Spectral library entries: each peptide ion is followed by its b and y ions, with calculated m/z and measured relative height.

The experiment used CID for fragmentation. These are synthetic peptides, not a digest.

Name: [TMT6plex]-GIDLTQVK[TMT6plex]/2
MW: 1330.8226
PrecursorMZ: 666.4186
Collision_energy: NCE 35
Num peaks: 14
287.1917 10 b1
376.2757 29 y1
400.2757 10 b2
475.3441 16 y2
515.3027 100 b3
603.4027 13 y3
628.3867 14 b4
704.4504 21 y4
729.4344 10 b5
817.5345 76 y5
857.4930 20 b6
932.5614 19 y6
956.5614 16 b7
1045.6455 4 y7

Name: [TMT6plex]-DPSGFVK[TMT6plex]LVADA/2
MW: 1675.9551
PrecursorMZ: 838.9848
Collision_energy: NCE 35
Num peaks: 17
345.1971 20 b1
442.2499 1 b2
529.2819 1 b3
586.3034 1 b4
595.3527 14 b7 2+
651.8947 24 b8 2+
666.8899 7 y11 2+
701.4290 42 b9 2+
733.3718 5 b5
736.9475 25 b10 2+
794.4610 100 b11 2+
845.5294 4 y6
944.5978 4 y7
1091.6663 1 y8
1148.6876 2 y9
1189.6981 1 b7
1332.7725 31 y11

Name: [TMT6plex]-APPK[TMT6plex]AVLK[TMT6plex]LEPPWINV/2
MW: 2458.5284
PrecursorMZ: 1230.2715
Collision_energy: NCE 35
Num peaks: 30
495.3128 1 b3
628.3453 3 y5
719.4370 1 y10 2+
725.3981 85 y6
747.0128 11 b8 2+
803.5548 15 b9 2+
804.4897 1 y12 2+
852.5707 4 b4
854.4407 9 y7
868.0761 64 b10 2+
916.6025 17 b11 2+
923.6078 5 b5
965.1288 13 b12 2+
983.1187 2 y13 2+
1022.6763 12 b6
1031.6451 2 y14 2+
1058.1685 32 b13 2+
1080.1715 100 y15 2+
1114.7106 51 b14 2+
1135.7604 9 b7
1171.7321 30 b15 2+
1324.7826 6 y9
1437.8667 5 y10
1493.0182 11 b8
1536.9351 2 y11
1606.1023 17 b9
1607.9723 3 y12
1735.1449 92 b10
1832.1976 1 b11
1929.2504 1 b12

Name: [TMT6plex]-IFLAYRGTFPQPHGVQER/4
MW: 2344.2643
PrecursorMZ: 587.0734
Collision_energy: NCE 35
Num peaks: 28
175.1190 2 y1
343.2543 2 b1
363.1881 6 y6 2+
411.7145 11 y7 2+
432.2201 3 y3
475.7438 1 y8 2+
490.3227 2 b2
497.3078 6 b6 2+
503.5954 2 y13 3+
524.2701 4 y9 2+
525.8185 2 b7 2+
531.2885 6 y4
576.3423 16 b8 2+
581.6289 3 y15 3+
603.4067 3 b3
605.6683 10 b14 3+
638.6911 4 b15 3+
648.3282 1 y11 2+
649.8766 87 b9 2+
668.3464 4 y17 3+
674.4438 4 b4
676.8389 3 y12 2+
681.3773 6 b16 3+
698.4030 4 b10 2+
724.3915 11 b17 3+
725.3689 24 y6
762.4323 100 b11 2+
822.4217 25 y7

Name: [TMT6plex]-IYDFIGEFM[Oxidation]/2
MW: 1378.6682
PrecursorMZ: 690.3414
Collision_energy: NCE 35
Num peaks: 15
313.1216 56 y2
343.2543 1 b1
442.1642 3 y3
499.1857 39 y4
506.3176 3 b2
612.2698 11 y5
621.3445 5 b3
759.3382 3 y6
768.4130 14 b4
874.3651 2 y7
881.4970 72 b5
938.5185 14 b6
1037.4285 2 y8
1067.5610 100 b7
1214.6295 48 b8

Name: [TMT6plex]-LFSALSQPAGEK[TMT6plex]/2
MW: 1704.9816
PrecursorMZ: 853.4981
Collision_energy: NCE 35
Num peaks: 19
343.2543 12 b1
376.2757 14 y1
490.3227 13 b2
505.3183 3 y2
562.3398 14 y3
577.3547 15 b3
633.3769 5 y4
648.3918 30 b4
730.4297 100 y5
761.4759 41 b5
945.5203 38 y7
976.5665 39 b7
1058.6044 17 y8
1129.6415 10 y9
1144.6564 6 b9
1201.6779 2 b10
1216.6735 14 y10
1330.7205 7 b11
1363.7419 15 y11

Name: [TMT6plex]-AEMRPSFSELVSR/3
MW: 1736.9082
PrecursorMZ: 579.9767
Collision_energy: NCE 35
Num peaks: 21
175.1190 1 y1
301.2073 3 b1
345.6927 1 y6 2+
359.1994 4 b4 2+
430.2499 11 b2
462.7429 3 y8 2+
474.3035 23 y4
511.2693 3 y9 2+
561.2904 19 b3
568.2920 8 b8 2+
603.3461 5 y5
632.8133 100 b9 2+
654.8401 22 y11 2+
689.3553 7 b10 2+
690.3781 5 y6
717.3915 1 b4
738.8895 7 b11 2+
782.4056 10 b12 2+
837.4465 1 y7
924.4785 1 y8
1021.5313 5 y9

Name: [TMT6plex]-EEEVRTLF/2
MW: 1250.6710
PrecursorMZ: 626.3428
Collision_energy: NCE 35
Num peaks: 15
279.1703 3 y2
359.2128 12 b1
380.2180 1 y3
436.7374 29 b5 2+
447.2400 1 y7 2+
487.2612 17 b6 2+
488.2554 38 b2
536.3191 4 y4
543.8033 41 b7 2+
617.2980 100 b3
635.3875 72 y5
716.3664 17 b4
764.4301 14 y6
872.4675 1 b5
893.4727 14 y7

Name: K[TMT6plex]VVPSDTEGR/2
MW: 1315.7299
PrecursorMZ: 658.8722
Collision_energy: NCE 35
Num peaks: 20
232.1404 30 y2
361.1830 3 y3
381.1748 1 y7 2+
428.2605 1 b6 2+
430.7090 1 y8 2+
457.3336 32 b2
462.2307 96 y4
478.7843 3 b7 2+
543.3057 3 b8 2+
556.4020 77 b3
571.8163 3 b9 2+
577.2576 5 y5
740.4868 5 b5
761.3424 42 y7
855.5137 100 b6
860.4108 16 y8
956.5614 4 b7
959.4792 2 y9
1085.6040 28 b8
1142.6255 10 b9

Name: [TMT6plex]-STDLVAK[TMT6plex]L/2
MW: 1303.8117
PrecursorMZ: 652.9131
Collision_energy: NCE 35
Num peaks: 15
317.2022 7 b1
418.2499 4 b2
444.2918 1 y6 2+
489.3598 18 y2
494.8156 1 y7 2+
533.2769 100 b3
560.3969 32 y3
587.3658 96 b7 2+
646.3609 10 b4
659.4653 13 y4
745.4293 23 b5
772.5494 78 y5
816.4664 12 b6
887.5764 8 y6
988.6240 11 y7

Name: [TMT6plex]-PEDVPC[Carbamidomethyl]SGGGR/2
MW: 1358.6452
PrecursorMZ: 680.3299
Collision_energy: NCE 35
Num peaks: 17
345.6530 2 y7 2+
346.1833 2 y4
433.2154 4 y5
456.2656 11 b2
517.2220 2 y10 2+
571.2925 100 b3
593.2460 3 y6
670.3609 25 b4
690.2988 14 y7
789.3672 92 y8
904.3942 11 y9
927.4443 3 b6
1014.4764 2 b7
1033.4368 2 y10
1071.4978 2 b8
1128.5193 2 b9
1185.5408 6 b10

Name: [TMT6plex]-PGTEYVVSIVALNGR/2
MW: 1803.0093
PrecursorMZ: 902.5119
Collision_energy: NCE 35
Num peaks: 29
346.1833 5 y3
371.7321 3 y7 2+
384.2444 12 b2
459.2674 9 y4
485.2921 21 b3
514.3166 4 y10 2+
530.3045 23 y5
595.8482 10 y11 2+
614.3347 78 b4
629.3729 26 y6
660.3695 1 y12 2+
742.4570 20 y7
777.3980 79 b5
829.4890 68 y8
876.4664 86 b6
928.5574 65 y9
975.5349 66 b7
1027.6259 56 y10
1062.5669 42 b8
1175.6510 14 b9
1190.6892 100 y11
1274.7194 44 b10
1319.7318 39 y12
1345.7565 25 b11
1420.7794 18 y13
1458.8406 10 b12
1477.8009 21 y14
1572.8834 4 b13
1629.9049 25 b14

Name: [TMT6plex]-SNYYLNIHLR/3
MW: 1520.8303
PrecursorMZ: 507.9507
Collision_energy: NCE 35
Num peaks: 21
175.1190 7 y1
213.1346 6 y3 2+
269.6766 7 y4 2+
288.2030 16 y2
326.6981 14 y5 2+
383.2401 19 y6 2+
425.2619 62 y3
431.2452 16 b2
464.7718 8 y7 2+
538.3460 26 y4
546.3035 6 y8 2+
594.3085 100 b3
617.8245 25 b8 2+
652.3889 81 y5
674.3666 17 b9 2+
757.3718 69 b4
765.4730 39 y6
870.4559 13 b5
928.5363 3 y7
984.4988 14 b6
1097.5829 3 b7